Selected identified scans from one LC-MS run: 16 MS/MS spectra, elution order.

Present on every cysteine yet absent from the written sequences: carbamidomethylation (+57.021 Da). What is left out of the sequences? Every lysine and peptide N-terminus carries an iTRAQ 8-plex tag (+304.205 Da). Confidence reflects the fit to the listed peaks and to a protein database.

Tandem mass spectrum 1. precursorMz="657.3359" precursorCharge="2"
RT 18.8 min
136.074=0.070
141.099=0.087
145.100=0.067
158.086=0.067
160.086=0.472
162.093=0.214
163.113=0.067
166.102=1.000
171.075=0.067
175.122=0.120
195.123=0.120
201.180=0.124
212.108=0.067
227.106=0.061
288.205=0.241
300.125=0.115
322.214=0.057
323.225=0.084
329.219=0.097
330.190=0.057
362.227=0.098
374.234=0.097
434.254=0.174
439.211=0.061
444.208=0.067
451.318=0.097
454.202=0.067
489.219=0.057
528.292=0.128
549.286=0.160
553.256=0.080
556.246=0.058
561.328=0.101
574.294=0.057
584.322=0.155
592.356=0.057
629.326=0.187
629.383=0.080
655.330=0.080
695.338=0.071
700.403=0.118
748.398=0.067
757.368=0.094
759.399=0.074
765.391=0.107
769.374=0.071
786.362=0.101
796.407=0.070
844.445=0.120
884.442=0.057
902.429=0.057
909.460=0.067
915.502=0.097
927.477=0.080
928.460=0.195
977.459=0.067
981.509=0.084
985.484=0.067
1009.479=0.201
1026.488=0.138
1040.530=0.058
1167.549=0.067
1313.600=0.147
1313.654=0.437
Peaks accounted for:
  175.122 y1
  288.205 y2
  765.391 y6
  434.254 b1
  549.286 b2
  1026.488 b6
  136.074 Y immonium
Best match: EDAQYDLR (fairly high)
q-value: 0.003
Protein match: PIPK domain-containing protein (PIP5K1C, A0ABI8AS82)

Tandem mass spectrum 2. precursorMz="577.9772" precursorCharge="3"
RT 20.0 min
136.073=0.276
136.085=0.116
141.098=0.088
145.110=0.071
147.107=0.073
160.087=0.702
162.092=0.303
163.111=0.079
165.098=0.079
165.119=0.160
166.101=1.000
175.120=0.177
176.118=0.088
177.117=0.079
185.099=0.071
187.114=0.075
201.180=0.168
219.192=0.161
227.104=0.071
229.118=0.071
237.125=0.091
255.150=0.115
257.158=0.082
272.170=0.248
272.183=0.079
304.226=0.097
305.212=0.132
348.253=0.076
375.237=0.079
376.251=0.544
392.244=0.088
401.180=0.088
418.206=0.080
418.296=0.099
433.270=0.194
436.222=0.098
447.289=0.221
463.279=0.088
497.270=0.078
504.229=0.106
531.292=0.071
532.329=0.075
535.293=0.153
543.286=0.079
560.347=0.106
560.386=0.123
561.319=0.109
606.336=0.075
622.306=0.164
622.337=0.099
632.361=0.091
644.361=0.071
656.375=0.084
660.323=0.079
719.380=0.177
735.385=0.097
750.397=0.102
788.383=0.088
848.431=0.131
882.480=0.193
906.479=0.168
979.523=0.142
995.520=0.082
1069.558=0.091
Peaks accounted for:
  175.120 y1
  660.323 y6
  788.383 y8
  376.251 b1
  447.289 b2
  348.253 a1
  305.212 whole tag
Best match: AALPTGEGAGVEEAR (fairly high)
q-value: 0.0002
Protein match: Amphiphysin (AMPH, A0ABI7X3D8)

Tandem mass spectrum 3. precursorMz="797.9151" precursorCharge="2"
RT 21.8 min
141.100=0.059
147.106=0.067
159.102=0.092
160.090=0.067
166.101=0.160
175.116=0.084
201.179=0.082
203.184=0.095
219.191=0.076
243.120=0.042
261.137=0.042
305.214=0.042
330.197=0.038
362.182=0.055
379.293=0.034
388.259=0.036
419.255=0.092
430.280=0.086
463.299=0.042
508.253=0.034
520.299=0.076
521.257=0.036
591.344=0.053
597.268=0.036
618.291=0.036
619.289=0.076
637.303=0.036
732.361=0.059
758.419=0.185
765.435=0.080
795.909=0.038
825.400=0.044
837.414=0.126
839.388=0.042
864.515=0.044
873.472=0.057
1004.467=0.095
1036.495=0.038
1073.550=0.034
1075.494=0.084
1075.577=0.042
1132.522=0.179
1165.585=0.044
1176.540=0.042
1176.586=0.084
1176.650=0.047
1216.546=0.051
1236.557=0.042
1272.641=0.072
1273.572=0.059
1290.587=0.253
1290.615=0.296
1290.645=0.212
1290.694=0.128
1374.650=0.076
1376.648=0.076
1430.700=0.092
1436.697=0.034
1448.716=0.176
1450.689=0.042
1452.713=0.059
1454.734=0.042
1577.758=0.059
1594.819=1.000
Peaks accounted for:
  175.116 y1
  430.280 y4
  758.419 y7
  1004.467 y9
  1176.586 y11
  419.255 b1
  520.299 b2
  591.344 b3
  837.414 b5
  1036.495 b7
  1594.819 parent
  305.214 whole tag
Best match: NTAMDAQEALAR (high)
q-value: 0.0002
Protein match: Arginine/serine-rich coiled-coil protein 2 (RSRC2, A0ABI7Z179)

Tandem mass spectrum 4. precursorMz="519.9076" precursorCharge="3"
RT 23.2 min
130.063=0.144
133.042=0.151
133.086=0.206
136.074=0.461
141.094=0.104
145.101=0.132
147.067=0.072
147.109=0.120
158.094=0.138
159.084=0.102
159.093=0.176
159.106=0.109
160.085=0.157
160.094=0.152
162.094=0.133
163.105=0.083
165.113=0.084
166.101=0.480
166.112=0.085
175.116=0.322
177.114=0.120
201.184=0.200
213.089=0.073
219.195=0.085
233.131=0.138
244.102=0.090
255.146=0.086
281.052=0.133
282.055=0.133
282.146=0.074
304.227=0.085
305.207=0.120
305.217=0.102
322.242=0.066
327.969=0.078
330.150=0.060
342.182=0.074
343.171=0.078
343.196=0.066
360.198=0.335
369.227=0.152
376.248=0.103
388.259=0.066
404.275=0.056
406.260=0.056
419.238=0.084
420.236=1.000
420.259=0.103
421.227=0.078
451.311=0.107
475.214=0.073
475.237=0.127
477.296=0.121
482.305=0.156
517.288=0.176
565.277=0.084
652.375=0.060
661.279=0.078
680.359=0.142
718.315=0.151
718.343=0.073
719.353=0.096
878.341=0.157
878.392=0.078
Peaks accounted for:
  175.116 y1
  360.198 y3
  475.214 y4
  718.315 y6
  878.341 y7
  420.236 b1
  517.288 b2
  680.359 b3
  158.094 y1-NH3
  343.171 y3-NH3
  133.042 C(cam) immonium
  136.074 Y immonium
  159.093 W immonium
Best match: DPYCGWDQGR (high)
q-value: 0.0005

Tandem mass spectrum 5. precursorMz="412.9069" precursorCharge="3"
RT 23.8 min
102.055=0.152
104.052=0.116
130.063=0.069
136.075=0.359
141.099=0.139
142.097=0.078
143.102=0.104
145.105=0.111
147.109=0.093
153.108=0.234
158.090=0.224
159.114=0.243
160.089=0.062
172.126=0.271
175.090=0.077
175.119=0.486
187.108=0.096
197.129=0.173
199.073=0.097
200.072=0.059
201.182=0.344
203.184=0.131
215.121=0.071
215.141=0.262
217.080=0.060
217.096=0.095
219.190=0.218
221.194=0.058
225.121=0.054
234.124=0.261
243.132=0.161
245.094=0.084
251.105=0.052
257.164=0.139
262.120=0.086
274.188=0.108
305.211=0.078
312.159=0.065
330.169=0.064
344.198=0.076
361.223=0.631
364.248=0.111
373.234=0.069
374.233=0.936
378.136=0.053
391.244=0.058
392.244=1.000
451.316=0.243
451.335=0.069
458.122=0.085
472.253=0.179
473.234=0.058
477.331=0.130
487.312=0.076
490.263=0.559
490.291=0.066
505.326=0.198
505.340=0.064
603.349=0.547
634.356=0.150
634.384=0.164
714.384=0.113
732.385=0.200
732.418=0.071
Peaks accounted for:
  175.119 y1
  274.188 y2
  361.223 y3
  490.263 y4
  603.349 y5
  732.385 y6
  392.244 b1
  505.326 b2
  634.384 b3
  158.090 y1-NH3
  257.164 y2-NH3
  344.198 y3-NH3
  472.253 y4-H2O
  473.234 y4-NH3
  714.384 y6-H2O
  487.312 b2-H2O
  364.248 a1
  477.331 a2
  159.114 SV-CO internal
  187.108 SV internal
  199.073 ES-H2O internal
  215.141 IE-CO internal
  217.080 ES internal
  243.132 IE internal
  330.169 LES internal
  102.055 E immonium
  305.211 whole tag
Best match: SIELESVR (high)
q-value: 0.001
Protein match: Neurofilament medium polypeptide (NEFM, A0ABI7YX24)

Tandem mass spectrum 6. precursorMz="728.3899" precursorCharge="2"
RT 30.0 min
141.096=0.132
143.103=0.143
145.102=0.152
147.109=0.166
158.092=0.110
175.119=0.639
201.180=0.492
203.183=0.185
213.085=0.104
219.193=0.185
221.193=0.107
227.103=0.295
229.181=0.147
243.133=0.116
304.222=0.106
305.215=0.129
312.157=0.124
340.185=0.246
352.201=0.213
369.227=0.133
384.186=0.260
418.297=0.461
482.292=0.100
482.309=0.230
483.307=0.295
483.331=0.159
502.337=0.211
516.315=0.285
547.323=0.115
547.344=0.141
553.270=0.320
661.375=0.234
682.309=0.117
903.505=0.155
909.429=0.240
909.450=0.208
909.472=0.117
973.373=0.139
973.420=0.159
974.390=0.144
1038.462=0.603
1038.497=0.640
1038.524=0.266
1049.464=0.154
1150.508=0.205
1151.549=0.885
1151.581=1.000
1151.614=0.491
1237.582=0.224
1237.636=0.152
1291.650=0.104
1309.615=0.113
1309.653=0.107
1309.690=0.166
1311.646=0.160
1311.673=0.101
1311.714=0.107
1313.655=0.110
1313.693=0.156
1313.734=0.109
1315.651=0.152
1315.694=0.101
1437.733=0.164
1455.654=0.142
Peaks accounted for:
  175.119 y1
  553.270 y4
  682.309 y5
  909.450 y7
  1038.497 y8
  418.297 b1
  547.344 b2
  661.375 b3
  903.505 b5
  158.092 y1-NH3
  305.215 whole tag
Best match: LENLEQYSR (high)
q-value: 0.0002
Protein match: Pentraxin (PTX) domain-containing protein (NPTX1, A0ABI7ZR27)

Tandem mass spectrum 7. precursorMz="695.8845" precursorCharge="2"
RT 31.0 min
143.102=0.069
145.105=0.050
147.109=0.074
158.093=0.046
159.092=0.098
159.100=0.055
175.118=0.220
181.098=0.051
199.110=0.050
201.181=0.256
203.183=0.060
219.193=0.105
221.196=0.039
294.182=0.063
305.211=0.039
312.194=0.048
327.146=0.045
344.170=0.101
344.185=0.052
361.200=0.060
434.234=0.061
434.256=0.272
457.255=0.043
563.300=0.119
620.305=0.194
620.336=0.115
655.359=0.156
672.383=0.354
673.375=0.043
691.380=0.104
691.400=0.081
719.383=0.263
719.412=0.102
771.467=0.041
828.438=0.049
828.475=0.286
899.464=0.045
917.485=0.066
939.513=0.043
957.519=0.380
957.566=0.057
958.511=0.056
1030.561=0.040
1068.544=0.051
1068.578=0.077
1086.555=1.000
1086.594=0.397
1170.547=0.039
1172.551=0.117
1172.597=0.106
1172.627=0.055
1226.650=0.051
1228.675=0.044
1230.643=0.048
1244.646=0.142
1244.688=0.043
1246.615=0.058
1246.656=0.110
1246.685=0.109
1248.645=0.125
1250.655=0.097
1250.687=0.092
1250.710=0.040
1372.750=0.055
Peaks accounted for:
  175.118 y1
  361.200 y2
  672.383 y5
  771.467 y6
  828.475 y7
  957.519 y8
  434.256 b1
  563.300 b2
  719.383 b4
  917.485 b6
  1030.561 b7
  158.093 y1-NH3
  344.170 y2-NH3
  457.255 y3-NH3
  655.359 y5-NH3
  939.513 y8-H2O
  899.464 b6-H2O
  294.182 PTL-H2O internal
  312.194 PTL internal
  159.092 W immonium
  305.211 whole tag
Best match: EEGVPTLWR (high)
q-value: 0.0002
Protein match: Solute carrier family 25 member 11 (SLC25A11, A0ABI7ZSS2)

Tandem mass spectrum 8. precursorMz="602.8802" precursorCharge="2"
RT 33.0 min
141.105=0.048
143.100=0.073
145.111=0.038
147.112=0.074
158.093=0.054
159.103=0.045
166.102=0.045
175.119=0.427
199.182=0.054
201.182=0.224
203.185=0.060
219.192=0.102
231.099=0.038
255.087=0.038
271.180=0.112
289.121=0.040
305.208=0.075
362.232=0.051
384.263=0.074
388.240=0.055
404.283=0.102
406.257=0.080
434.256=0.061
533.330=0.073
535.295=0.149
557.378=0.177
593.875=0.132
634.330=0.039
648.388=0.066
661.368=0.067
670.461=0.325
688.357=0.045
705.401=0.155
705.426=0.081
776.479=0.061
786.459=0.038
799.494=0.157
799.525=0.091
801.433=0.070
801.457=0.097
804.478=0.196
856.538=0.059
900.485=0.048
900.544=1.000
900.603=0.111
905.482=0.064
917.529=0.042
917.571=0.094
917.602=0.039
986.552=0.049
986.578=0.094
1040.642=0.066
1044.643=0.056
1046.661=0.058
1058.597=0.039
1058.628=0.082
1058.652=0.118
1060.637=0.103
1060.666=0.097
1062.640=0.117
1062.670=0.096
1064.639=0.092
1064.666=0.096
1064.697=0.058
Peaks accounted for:
  175.119 y1
  557.378 y5
  670.461 y6
  799.494 y7
  406.257 b1
  535.295 b2
  648.388 b3
  705.401 b4
  804.478 b5
  917.571 b6
  158.093 y1-NH3
  271.180 y2-NH3
  384.263 y3-NH3
  786.459 b5-H2O
  776.479 a5
  593.875 parent-H2O++
Best match: TEIGVLLR (high)
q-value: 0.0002
Protein match: Protein kinase domain-containing protein (CAMK4, A0ABI7YW22)

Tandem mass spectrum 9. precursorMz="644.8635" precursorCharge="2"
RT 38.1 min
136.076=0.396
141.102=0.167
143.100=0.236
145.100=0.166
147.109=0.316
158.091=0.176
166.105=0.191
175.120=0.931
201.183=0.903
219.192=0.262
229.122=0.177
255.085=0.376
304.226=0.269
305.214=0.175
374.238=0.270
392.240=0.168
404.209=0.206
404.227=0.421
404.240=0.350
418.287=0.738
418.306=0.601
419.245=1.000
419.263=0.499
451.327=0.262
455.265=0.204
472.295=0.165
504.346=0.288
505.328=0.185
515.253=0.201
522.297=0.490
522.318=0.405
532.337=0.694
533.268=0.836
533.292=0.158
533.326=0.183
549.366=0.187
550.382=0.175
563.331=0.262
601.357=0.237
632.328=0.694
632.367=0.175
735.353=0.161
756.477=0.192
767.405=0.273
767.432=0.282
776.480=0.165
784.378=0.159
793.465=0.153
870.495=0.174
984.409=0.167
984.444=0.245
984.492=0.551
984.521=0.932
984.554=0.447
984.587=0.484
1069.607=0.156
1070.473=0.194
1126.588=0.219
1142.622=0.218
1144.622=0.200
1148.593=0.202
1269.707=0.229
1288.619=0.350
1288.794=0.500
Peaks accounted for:
  175.120 y1
  522.297 y4
  392.240 b1
  505.328 b2
  767.432 b4
  158.091 y1-NH3
  136.076 Y immonium
  305.214 whole tag
Best match: SIFDYALR (fairly high)
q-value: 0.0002
Protein match: non-specific serine/threonine protein kinase (PIK3R4, A0ABI7ZKW2)

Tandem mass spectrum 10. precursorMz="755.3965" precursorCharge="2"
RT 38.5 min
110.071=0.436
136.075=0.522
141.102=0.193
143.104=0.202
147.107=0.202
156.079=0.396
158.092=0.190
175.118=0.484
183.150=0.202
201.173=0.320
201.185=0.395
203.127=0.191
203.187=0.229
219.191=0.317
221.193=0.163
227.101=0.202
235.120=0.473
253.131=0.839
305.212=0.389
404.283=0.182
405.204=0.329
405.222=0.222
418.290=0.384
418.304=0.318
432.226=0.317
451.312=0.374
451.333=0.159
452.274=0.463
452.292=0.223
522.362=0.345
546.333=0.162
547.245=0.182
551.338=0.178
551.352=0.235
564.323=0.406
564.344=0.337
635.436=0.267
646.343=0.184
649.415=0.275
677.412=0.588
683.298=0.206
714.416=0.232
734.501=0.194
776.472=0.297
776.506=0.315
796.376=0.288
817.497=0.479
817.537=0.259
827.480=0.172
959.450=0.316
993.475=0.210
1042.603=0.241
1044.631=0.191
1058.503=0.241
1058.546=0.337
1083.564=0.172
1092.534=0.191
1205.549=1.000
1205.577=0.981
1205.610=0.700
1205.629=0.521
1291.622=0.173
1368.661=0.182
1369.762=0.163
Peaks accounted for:
  175.118 y1
  405.204 y3
  683.298 y5
  796.376 y6
  959.450 y7
  1058.503 y8
  452.274 b1
  551.352 b2
  714.416 b3
  827.480 b4
  158.092 y1-NH3
  136.075 Y immonium
  305.212 whole tag
Best match: FVYLYDTER (high)
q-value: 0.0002
Protein match: Glutamate receptor (GRIA3, A0ABI7VW56)

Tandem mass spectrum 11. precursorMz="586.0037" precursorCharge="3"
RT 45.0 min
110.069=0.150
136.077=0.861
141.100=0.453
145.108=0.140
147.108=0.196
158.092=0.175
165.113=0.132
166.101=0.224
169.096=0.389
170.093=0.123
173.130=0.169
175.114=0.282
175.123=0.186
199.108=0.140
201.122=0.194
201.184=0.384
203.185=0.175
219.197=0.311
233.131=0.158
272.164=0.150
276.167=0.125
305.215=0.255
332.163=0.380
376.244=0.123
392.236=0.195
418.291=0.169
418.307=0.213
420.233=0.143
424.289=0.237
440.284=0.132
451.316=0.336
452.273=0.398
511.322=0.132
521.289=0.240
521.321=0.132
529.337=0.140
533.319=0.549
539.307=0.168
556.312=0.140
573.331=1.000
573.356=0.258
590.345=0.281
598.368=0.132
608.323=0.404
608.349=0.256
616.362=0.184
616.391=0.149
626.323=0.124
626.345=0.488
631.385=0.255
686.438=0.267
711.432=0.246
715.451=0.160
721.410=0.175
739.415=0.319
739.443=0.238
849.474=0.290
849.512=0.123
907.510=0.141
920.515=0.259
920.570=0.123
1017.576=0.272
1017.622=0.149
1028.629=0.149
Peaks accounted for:
  573.331 y5
  849.474 y7
  920.515 y8
  1017.576 y9
  452.273 b1
  539.307 b2
  626.345 b3
  739.443 b4
  907.510 b6
  158.092 y1-NH3
  556.312 y5-NH3
  521.289 b2-H2O
  608.323 b3-H2O
  721.410 b4-H2O
  424.289 a1
  511.322 a2
  711.432 a4
  136.077 Y immonium
Best match: FSSLPAYLPTSLR (high)
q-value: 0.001
Protein match: Transmembrane protein 132B (TMEM132B, A0ABI8A5I4)

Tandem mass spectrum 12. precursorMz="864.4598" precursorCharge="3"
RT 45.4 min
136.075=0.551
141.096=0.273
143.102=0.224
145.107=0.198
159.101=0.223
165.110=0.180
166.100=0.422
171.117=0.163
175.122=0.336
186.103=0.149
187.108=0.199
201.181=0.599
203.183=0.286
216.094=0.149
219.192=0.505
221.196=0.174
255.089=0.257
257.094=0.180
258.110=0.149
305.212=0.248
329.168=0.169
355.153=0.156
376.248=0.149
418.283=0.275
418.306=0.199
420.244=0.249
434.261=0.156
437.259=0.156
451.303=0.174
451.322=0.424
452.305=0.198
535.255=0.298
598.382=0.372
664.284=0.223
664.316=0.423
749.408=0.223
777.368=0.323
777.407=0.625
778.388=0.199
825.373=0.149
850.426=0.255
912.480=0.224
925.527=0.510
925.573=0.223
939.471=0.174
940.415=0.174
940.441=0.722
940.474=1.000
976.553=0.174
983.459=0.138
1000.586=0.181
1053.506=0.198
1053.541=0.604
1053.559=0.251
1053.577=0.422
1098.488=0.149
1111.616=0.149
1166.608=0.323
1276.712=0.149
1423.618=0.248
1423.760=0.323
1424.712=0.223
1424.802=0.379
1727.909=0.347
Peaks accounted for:
  451.322 y1
  598.382 y2
  925.527 y5
  420.244 b1
  664.316 b3
  777.407 b4
  940.441 b5
  1053.541 b6
  1166.608 b7
  136.075 Y immonium
  305.212 whole tag
Best match: DDELYILTNVGEPTEFK (high)
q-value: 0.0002
Protein match: Prolyl endopeptidase (PREPL, A0ABI7XZ25)

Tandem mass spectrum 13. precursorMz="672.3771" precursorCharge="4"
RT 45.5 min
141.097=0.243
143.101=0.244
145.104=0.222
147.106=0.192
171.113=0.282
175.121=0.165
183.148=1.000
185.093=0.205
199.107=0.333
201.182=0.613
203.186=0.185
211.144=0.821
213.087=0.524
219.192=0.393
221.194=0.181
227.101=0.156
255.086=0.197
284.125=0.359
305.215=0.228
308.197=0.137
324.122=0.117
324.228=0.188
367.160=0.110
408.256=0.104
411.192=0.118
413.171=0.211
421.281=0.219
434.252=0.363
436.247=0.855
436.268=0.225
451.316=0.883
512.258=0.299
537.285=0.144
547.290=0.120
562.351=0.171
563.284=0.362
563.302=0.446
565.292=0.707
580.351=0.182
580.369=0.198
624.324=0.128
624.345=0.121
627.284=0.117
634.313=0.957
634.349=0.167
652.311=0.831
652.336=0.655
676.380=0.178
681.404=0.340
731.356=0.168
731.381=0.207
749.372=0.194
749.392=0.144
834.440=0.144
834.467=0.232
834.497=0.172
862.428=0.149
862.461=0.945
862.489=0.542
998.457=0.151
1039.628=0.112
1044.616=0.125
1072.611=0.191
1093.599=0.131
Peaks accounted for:
  451.316 y1
  580.369 y2
  681.404 y3
  547.290 y7++
  436.247 b1
  565.292 b2
  652.336 b3
  749.372 b4
  862.461 b5
  1072.611 b7
  562.351 y2-H2O
  634.313 b3-H2O
  731.381 b4-H2O
  408.256 a1
  624.324 a3
  834.467 a5
  284.125 PDA internal
  308.197 PIP internal
  324.228 IPI internal
  421.281 PIPI internal
Best match: MESPIPILPLPTPDAETEK (high)
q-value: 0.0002
Protein match: Septin (SEPTIN5, A0ABI7YMP8)

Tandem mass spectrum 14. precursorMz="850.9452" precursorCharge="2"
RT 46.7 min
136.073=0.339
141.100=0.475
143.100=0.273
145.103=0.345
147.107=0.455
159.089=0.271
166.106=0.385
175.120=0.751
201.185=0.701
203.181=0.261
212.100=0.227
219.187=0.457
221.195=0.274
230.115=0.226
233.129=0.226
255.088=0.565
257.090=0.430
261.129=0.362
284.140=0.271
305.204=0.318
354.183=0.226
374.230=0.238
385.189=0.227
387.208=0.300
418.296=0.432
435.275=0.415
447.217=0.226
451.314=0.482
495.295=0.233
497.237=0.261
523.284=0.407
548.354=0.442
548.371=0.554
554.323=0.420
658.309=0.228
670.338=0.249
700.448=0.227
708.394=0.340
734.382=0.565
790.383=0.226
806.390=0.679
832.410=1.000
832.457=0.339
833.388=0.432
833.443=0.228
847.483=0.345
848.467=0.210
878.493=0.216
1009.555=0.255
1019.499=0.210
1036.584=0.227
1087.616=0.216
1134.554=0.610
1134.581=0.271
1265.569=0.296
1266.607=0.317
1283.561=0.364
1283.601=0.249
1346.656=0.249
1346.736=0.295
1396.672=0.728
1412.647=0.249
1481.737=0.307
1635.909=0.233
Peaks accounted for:
  175.120 y1
  435.275 y3
  1283.601 y10
  418.296 b1
  1266.607 b8
  790.383 y6-NH3
  1265.569 y10-H2O
  1134.554 b7-NH3
Best match: LFEAEEQDLFR (fairly high)
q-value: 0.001
Protein match: EH domain containing 3 (EHD3, A0ABI7WSP7)

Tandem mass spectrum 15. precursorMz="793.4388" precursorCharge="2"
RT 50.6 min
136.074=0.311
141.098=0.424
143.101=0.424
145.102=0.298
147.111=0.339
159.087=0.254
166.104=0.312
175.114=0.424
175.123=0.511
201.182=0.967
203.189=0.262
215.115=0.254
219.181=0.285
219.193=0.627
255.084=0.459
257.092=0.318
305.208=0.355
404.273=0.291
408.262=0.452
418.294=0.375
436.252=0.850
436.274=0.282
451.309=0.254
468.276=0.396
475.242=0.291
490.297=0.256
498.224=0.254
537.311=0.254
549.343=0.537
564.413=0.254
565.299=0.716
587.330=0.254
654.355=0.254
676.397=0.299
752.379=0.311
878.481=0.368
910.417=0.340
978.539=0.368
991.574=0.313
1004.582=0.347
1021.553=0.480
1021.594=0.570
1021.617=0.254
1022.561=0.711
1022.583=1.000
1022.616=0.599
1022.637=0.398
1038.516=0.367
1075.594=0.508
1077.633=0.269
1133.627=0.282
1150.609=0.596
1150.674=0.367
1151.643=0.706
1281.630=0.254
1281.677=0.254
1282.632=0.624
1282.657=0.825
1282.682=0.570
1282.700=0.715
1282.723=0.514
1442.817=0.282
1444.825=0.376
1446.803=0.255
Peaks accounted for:
  1021.594 y8
  1150.609 y9
  436.252 b1
  565.299 b2
  1038.516 b6
  1281.630 b8-NH3
  408.262 a1
  537.311 a2
Best match: MEPFTQIFLR (fairly high)
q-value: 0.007
Protein match: WD repeat and FYVE domain containing 3 (WDFY3, A0ABI7ZR38)

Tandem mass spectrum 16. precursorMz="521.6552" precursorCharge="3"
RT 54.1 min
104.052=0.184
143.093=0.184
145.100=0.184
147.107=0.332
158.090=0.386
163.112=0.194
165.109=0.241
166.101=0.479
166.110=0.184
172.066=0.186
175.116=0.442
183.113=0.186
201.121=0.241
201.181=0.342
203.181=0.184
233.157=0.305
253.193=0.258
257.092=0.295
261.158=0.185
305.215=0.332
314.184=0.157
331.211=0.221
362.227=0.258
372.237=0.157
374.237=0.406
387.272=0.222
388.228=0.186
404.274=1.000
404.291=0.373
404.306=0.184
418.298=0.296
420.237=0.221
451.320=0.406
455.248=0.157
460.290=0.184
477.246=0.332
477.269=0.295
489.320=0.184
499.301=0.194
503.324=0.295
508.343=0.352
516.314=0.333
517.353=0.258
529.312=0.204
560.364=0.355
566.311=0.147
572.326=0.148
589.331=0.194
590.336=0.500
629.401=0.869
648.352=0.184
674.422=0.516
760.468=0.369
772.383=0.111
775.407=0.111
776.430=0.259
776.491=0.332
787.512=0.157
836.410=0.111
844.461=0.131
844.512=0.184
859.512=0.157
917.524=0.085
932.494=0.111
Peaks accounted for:
  175.116 y1
  387.272 y3
  516.314 y4
  629.401 y5
  404.274 b1
  560.364 b3
  674.422 b4
  787.512 b5
  158.090 y1-NH3
  917.524 b6-NH3
  305.215 whole tag
Best match: VVGNLFLEVIR (high)
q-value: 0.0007
Protein match: DOP1 leucine zipper like protein B (DOP1B, A0ABI8AHC0)

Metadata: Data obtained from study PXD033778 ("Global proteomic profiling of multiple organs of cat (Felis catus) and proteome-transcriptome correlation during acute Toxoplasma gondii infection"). The sample analysed here came from Felis catus. Conditions of this sample: time: 7 days post-infection. Proteins were proteolysed with trypsin. The mass spectrometer used for acquisition was TripleTOF 5600.